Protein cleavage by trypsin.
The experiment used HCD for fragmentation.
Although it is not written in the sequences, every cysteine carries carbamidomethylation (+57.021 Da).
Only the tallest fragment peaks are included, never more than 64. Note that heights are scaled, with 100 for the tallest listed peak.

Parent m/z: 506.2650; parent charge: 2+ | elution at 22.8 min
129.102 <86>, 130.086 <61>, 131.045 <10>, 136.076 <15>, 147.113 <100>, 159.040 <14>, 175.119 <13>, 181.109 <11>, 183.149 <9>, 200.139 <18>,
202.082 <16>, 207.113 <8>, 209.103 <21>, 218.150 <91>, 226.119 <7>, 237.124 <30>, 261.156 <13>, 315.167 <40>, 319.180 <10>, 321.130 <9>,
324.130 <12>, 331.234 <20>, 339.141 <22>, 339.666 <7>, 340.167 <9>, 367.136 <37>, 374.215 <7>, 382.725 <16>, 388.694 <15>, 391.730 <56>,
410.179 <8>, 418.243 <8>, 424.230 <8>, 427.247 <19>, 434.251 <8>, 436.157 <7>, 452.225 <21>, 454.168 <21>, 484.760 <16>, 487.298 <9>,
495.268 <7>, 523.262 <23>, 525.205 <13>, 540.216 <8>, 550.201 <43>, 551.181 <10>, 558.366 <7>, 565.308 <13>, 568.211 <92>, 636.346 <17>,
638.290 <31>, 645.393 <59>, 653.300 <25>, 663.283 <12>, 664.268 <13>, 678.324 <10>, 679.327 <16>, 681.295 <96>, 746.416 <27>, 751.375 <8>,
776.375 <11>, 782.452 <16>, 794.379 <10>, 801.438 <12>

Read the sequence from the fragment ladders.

The 2+ precursor ion, m/z 506.2650, has neutral mass 1010.515 Da.

y fragments, read from the C-terminus, starting with one water and one proton (19.018):
y1 147.113: +128.095 = K
y2 218.150: +71.037 = A
y3 331.234: +113.084 = L/I
y5 558.366: +227.132 = maybe A + R, or L/I + N, or Q + V; order not shown
y6 645.393: +87.027 = S
y7 782.452: +137.059 = H
From the last y ion up to MH+: 229.07 = maybe D + N; order not shown

b series (read from the N-terminus; start 1.007, a proton):
b1 159.040: +158.033 = D with the terminal +43.01
b3 367.136: +208.096 = maybe A + H; order not shown
b4 454.168: +87.032 = S
b5 568.211: +114.043 = N
b6 681.295: +113.084 = L/I
b7 794.379: +113.084 = L/I
Last b -> MH+ - H2O (whole peptide): 199.13 = maybe A + K; order not shown

The complement of y 782.452 lies 71.04 from b 159.040: A

The matching peptide is (carb)-DAHSNLLAK; 1010.515 Da is its calculated mass. The steps do not tell L from I, so the letters chosen there are not shown by the ladders.

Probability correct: 99%
Interpreted peaks:
  129.10 y1-H2O
  130.09 y1-NH3
  131.05 a1
  147.11 y1
  159.04 b1
  181.11 int AH-CO
  200.14 y2-H2O
  202.08 a2
  209.10 int AH
  218.15 y2
  315.17 int SNL
  331.23 y3
  339.14 a3
  367.14 b3
  382.73 y7-H2O²⁺
  391.73 y7²⁺
  410.18 int AHSN
  418.24 y8-H2O²⁺
  427.25 y8²⁺
  436.16 b4-H2O
  452.23 int HSNL
  454.17 b4
  540.22 a5
  550.20 b5-H2O
  551.18 b5-NH3
  558.37 y5
  568.21 b5
  645.39 y6
  653.30 a6
  663.28 b6-H2O
  664.27 b6-NH3
  681.30 b6
  776.38 b7-H2O
  782.45 y7
  794.38 b7